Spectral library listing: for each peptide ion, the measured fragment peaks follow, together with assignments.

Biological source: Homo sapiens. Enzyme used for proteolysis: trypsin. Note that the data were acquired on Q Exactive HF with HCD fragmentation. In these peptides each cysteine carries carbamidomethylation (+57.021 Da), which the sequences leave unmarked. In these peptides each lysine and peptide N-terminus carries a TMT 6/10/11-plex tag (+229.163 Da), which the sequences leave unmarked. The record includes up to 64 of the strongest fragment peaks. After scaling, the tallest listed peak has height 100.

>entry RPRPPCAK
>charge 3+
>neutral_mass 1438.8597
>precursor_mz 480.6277
ProductMz|RA|assignment
474.952|100.0|precursor-NH3³⁺
230.170|86.1|tag ion
634.865|70.9|
643.378|53.5|
344.250|46.3|
801.449|43.5|y(5)
633.362|43.2|
527.805|41.8|y(7)²⁺
401.228|41.2|y(5)²⁺
704.396|40.0|y(4)
110.072|39.4|
641.875|36.4|
447.313|36.3|y(2)
607.344|33.0|y(3)
605.373|32.8|
632.861|31.5|
369.245|31.4|
533.295|29.6|
541.808|27.1|
376.276|24.4|y(1)
352.702|21.0|y(4)²⁺
386.272|20.5|b(1)
466.620|19.8|
1114.604|18.6|
641.375|18.1|
597.404|18.0|
351.716|16.4|
254.161|15.9|
155.126|15.9|
212.139|15.2|
175.119|15.2|
474.774|14.7|
900.485|14.6|
622.368|14.3|
622.399|13.4|b(3)-NH3
173.150|12.2|
299.206|11.8|
647.332|11.6|
626.352|11.5|
620.865|11.5|
237.135|11.4|
248.181|11.2|
625.852|10.8|
1108.588|10.6|
112.087|10.2|Imm-R-NH3
605.856|10.2|
597.343|10.1|
176.160|9.8|
897.479|9.6|
580.378|9.4|
115.087|9.2|
341.250|9.0|
208.942|9.0|
311.703|9.0|b(3)-NH3²⁺
159.133|8.9|
488.771|8.7|b(6)-NH3²⁺
186.153|8.4|
577.378|8.3|
1106.591|8.3|
510.292|8.2|
297.706|8.0|
188.160|7.4|
899.487|7.3|
624.849|7.2|
Certainty: almost certain

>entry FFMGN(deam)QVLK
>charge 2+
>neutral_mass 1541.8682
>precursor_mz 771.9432
ProductMz|RA|assignment
230.170|100.0|tag ion
110.072|44.4|
376.276|43.0|y(1)
230.176|30.6|
120.081|23.2|Imm-F
136.076|18.4|
827.396|17.5|b(5)
658.397|15.9|
377.239|12.6|b(1)
384.297|12.5|
349.243|11.9|a(1)
524.307|11.6|b(2)
729.434|11.4|
489.360|11.2|y(2)
594.433|11.0|
716.487|10.2|y(4)
175.119|9.9|
472.303|9.0|
188.160|8.9|
359.220|8.6|
529.355|8.2|
665.348|7.7|
722.445|7.5|
173.150|7.5|
585.388|6.7|
430.286|6.5|
506.319|6.2|
186.153|6.2|
496.312|6.1|a(2)
817.469|6.1|
176.166|6.1|
188.166|6.0|
712.368|5.9|b(4)
209.159|5.6|
226.118|5.5|
343.252|5.4|
183.149|5.4|
955.454|5.4|b(6)
155.082|5.3|
251.150|5.1|
229.167|5.0|
866.469|4.9|
209.153|4.8|
317.201|4.7|
730.377|4.4|
865.464|4.3|
315.259|4.3|
505.318|4.2|
655.346|4.1|b(3)
176.160|4.0|
159.092|4.0|
1048.553|4.0|
778.347|3.9|
187.108|3.8|
1047.551|3.8|
227.102|3.8|
159.113|3.7|
588.428|3.7|y(3)
273.212|3.7|
816.464|3.6|
185.127|3.6|
141.102|3.6|
248.181|3.5|
158.092|3.5|
Certainty: almost certain